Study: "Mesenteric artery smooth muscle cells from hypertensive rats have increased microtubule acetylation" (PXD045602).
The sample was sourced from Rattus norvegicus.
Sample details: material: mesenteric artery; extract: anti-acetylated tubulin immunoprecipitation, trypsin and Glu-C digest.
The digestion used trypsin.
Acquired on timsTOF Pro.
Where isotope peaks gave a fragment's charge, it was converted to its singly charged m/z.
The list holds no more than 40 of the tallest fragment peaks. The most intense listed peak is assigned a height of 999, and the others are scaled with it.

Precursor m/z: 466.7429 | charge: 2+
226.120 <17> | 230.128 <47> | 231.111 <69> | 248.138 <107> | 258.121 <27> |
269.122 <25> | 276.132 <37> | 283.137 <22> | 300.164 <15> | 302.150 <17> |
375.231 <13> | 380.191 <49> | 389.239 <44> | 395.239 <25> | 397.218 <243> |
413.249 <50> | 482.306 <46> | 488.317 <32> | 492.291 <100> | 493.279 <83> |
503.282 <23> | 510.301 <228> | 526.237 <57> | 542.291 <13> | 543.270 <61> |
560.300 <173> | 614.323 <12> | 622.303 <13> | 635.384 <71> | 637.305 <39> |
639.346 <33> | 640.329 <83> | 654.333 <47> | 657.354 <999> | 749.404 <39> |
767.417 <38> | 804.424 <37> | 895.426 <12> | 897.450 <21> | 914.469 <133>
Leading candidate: QFPGNKLE (confidence 0.99)
Theoretical neutral mass: 931.4763 Da
Precursor mass error: -5.4 ppm
Matched intensity: 74%
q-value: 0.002
Cleavage: one end was not made by the enzyme
Ions assigned:
| m/z | ion |
|---|---|
| 248.138 | a2 |
| 258.121 | b2-H2O |
| 269.122 | int. PGN |
| 276.132 | b2 |
| 300.164 | int. GNK |
| 302.150 | int. FPG |
| 389.239 | y3 |
| 397.218 | int. PGNK |
| 413.249 | int. GNKL |
| 503.282 | y4 |
| 510.301 | int. PGNKL |
| 526.237 | b5-H2O |
| 542.291 | y5-H2O |
| 543.270 | y5-NH3 |
| 560.300 | y5 |
| 639.346 | y6-H2O |
| 640.329 | y6-NH3 |
| 654.333 | b6-H2O |
| 657.354 | y6 |
| 767.417 | b7-H2O |
| 804.424 | y7 |